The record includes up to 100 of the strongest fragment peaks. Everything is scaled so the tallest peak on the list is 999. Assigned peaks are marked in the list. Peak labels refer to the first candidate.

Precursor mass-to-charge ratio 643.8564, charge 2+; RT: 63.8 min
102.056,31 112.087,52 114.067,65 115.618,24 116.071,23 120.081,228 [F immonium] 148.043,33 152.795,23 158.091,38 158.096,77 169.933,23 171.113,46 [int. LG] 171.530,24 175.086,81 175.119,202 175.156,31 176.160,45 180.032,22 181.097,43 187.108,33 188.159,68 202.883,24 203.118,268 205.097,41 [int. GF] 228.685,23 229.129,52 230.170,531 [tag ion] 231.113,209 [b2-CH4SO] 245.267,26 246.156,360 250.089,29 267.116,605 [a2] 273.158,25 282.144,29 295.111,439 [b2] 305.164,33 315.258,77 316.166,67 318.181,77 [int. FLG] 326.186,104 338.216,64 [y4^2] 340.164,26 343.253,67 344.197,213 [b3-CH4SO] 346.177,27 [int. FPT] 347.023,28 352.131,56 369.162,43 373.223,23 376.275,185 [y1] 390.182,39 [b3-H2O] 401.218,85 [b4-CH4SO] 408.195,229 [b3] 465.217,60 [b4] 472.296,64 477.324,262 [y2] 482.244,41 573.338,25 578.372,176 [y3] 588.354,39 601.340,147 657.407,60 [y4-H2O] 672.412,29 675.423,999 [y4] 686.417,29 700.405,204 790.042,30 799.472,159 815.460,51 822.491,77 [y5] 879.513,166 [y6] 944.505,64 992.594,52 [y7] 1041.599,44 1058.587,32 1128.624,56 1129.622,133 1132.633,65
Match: M(ox)FLGFPTTK(tmt) (confident, 99%)
Molecular formula: C58[13C]4H96N11[15N]O15S
Calculated monoisotopic mass: 1285.6943 Da
Precursor mass error: +3.0 ppm
Backbone bonds with an ion: 7 of 8
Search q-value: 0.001

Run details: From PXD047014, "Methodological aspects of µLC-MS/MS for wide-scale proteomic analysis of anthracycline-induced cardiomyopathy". Origin (species): Oryctolagus cuniculus. Sample details: strain: New Zealand White; material: left ventricular myocardium; tmt channels: daunorubicin-treated and saline control, 3 animals each. The peptides come from proteins digested with trypsin. Spectra were acquired by HCD fragmentation; the instrument was Q Exactive.